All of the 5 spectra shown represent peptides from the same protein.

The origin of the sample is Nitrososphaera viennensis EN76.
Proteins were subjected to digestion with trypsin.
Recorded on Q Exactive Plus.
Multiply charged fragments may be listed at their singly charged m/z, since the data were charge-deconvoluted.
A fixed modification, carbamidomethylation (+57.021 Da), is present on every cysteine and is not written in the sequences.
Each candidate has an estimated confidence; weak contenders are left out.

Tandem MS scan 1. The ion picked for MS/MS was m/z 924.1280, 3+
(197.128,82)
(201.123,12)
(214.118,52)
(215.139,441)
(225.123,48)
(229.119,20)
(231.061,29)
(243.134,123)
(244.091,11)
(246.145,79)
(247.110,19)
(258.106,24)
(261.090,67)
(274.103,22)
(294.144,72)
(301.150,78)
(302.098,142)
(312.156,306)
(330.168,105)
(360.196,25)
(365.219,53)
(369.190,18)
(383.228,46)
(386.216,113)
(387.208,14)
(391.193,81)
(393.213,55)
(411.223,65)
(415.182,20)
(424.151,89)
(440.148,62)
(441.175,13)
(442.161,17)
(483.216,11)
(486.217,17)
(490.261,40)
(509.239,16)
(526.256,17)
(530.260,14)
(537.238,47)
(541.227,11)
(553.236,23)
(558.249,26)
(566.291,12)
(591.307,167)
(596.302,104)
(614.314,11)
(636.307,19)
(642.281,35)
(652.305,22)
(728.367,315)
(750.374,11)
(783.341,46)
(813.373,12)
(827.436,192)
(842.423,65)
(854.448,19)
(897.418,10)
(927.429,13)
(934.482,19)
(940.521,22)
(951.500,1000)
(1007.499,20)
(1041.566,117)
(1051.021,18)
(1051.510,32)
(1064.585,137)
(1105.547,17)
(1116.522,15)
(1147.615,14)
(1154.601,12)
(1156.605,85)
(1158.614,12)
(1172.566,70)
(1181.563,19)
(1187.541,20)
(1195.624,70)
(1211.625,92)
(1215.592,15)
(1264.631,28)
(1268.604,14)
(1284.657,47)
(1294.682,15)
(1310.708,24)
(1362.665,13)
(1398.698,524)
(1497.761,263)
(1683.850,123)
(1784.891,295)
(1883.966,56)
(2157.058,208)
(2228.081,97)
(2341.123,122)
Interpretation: EISVNAGSEVTWVNQDTIVHTVTDR
ID confidence: very strong
Fragment ions: 1398.698 is y12+, 215.139 is a2+, 728.367 is y6+, 312.156 is b3-H2O+, 1784.891 is y15+, 1497.761 is y13+, 2157.058 is y19+, 827.436 is y7+, 591.307 is y5+, 243.134 is b2+, 1683.850 is y14+, 1041.566 is y9+, 330.168 is b3+, 596.302 is b6-H2O+, 2228.081 is y20+, 1156.605 is y10+, 391.193 is y3+, 301.150 is SVN internal, 842.423 is y14++, 411.223 is b4-H2O+, 1883.966 is y16+, 214.118 is VN internal, 225.123 is b2-H2O+, 1284.657 is y11+, 490.261 is y4+, 1264.631 is y23++, 274.103 is GSE internal, 940.521 is y8+, 229.119 is EV internal, 526.256 is b5-NH3+, 1105.547 is y20-H2O++, 201.123 is IS internal, 244.091 is QD internal, 614.314 is b6+

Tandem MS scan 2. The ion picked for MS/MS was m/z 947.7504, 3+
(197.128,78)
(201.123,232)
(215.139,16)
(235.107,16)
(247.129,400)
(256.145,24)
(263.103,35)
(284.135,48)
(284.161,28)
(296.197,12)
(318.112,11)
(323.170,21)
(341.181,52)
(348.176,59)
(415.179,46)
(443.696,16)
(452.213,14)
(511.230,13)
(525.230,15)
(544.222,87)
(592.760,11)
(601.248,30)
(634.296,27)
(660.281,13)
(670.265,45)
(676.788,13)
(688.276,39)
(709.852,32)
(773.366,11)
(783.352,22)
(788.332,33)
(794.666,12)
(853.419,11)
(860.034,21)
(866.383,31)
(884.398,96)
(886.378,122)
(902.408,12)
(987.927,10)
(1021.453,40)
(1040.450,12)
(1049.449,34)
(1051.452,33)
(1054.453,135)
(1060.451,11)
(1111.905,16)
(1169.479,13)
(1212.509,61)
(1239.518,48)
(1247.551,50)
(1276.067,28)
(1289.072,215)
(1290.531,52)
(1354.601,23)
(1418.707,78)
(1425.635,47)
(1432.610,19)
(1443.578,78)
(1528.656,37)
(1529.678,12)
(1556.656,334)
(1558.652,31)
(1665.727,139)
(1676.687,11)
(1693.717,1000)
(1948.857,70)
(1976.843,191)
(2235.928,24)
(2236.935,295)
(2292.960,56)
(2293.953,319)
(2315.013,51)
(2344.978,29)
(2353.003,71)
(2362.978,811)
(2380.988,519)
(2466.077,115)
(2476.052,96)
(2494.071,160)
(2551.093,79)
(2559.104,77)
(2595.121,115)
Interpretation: FDSAGRHDYYCALHPWMEGSLTVE
ID confidence: very strong
Fragment ions: 1693.717 is b14+, 2362.978 is b20-H2O+, 2380.988 is b20+, 247.129 is y2+, 1556.656 is b13+, 2293.953 is b19+, 2236.935 is b18+, 201.123 is SL internal, 1289.072 is b22-H2O++, 1976.843 is b16+, 2494.071 is b21+, 1665.727 is a14+, 1054.453 is b17++, 886.378 is b8+, 2595.121 is b22+, 2466.077 is a21+, 2476.052 is b21-H2O+, 544.222 is PWME internal, 197.128 is LT-H2O internal, 1443.578 is b12+, 2353.003 is a20+, 1948.857 is a16+, 1212.509 is b10+, 348.176 is y3+, 1247.551 is b21++, 415.179 is PWM internal, 1021.453 is a9+, 688.276 is PWMEGS internal, 1528.656 is a13+, 263.103 is b2+, 1049.449 is b9+, 601.248 is PWMEG internal, 634.296 is b6+, 443.696 is b8++, 215.139 is LT internal, 235.107 is a2+, 525.230 is b9++, 318.112 is MEG internal, 1676.687 is b14-NH3+

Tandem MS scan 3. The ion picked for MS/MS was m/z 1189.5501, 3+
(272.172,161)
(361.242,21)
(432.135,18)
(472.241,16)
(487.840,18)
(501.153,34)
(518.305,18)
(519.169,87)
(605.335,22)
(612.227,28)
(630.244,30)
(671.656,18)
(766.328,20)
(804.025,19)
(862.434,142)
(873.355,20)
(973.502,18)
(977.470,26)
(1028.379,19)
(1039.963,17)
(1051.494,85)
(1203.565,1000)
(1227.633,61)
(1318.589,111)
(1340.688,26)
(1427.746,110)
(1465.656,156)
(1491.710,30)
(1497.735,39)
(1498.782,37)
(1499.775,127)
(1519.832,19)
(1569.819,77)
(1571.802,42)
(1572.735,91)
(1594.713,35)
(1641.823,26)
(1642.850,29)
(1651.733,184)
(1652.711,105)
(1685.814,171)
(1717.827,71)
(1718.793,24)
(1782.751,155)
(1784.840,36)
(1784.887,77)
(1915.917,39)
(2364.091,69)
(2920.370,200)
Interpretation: DDSNSKPEPAREFVIVMGEFDPEDQESFVPR
ID confidence: very strong
Fragment ions: 1203.565 is y10+, 2920.370 is y25+, 1651.733 is y14+, 1685.814 is b15+, 272.172 is y2+, 1465.656 is y12+, 1782.751 is y15+, 862.434 is y7+, 1318.589 is y11+, 1572.735 is b14+, 519.169 is b5+, 1051.494 is b19++, 1784.887 is b16+, 2364.091 is b21+, 1915.917 is b17+, 1594.713 is y13+, 501.153 is b5-H2O+, 630.244 is b6-NH3+, 977.470 is y8+, 605.335 is y5+, 873.355 is b8+, 518.305 is y4+, 432.135 is b4+

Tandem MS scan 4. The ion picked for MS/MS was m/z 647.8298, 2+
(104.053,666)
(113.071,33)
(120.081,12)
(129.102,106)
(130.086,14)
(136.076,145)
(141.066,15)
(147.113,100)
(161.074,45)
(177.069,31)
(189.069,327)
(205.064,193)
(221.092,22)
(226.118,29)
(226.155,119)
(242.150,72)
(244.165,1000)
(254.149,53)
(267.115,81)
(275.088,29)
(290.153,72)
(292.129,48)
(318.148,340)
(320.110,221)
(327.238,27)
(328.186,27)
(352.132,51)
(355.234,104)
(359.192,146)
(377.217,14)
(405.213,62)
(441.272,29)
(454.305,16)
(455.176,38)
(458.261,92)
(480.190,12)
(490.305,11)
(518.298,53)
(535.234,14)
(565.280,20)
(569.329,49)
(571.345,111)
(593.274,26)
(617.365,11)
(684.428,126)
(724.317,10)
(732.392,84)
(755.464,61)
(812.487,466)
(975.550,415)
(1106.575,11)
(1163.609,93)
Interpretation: MGMYGALIVDPK
ID confidence: very strong
Fragment ions: 244.165 is y2+, 104.053 is imm M, 812.487 is y8+, 975.550 is y9+, 189.069 is b2+, 320.110 is b3+, 359.192 is y3+, 136.076 is imm Y, 684.428 is y6+, 226.155 is y2-H2O+, 571.345 is y5+, 129.102 is y1-H2O+, 355.234 is GALI internal, 147.113 is y1+, 1163.609 is y11+, 458.261 is y4+, 242.150 is GAL internal, 405.213 is YGAL internal, 755.464 is y7+, 352.132 is GMY internal, 292.129 is YGA internal, 161.074 is a2+, 441.272 is LIVD internal, 328.186 is IVD internal, 221.092 is YG internal, 130.086 is y1-NH3+, 724.317 is b7+

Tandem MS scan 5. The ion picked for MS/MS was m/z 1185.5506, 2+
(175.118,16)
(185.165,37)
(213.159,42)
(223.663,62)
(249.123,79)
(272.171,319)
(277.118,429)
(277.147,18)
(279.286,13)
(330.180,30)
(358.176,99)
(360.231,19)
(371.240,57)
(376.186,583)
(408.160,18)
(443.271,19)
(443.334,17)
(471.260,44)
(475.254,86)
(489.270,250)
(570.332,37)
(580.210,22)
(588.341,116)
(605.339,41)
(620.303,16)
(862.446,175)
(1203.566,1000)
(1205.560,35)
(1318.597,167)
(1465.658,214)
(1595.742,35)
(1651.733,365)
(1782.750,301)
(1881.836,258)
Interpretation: EFVIVMGEFDPEDQESFVPR
ID confidence: very strong
Fragment ions: 1203.566 is y10+, 376.186 is b3+, 277.118 is b2+, 1651.733 is y14+, 272.171 is y2+, 1782.750 is y15+, 1881.836 is y16+, 489.270 is b4+, 1465.658 is y12+, 862.446 is y7+, 1318.597 is y11+, 588.341 is b5+, 358.176 is b3-H2O+, 249.123 is a2+, 371.240 is y3+, 471.260 is b4-H2O+, 213.159 is VI internal, 605.339 is y5+, 185.165 is VI-CO internal, 570.332 is b5-H2O+, 443.271 is VIVM internal, 360.231 is FVI internal, 175.118 is y1+

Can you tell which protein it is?
Copper-containing nitrite reductase (aniA, A0A060HSA2).

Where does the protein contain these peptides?
MGMYGALIVDPK (169-180), DDSNSKPEPAREFVIVMGEFDPEDQESFVPR (181-211), EFVIVMGEFDPEDQESFVPR (192-211), EISVNAGSEVTWVNQDTIVHTVTDR (392-416), FDSAGRHDYYCALHPWMEGSLTVE (435-458).

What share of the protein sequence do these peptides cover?
Together they cover 92 out of 458 residues (20%).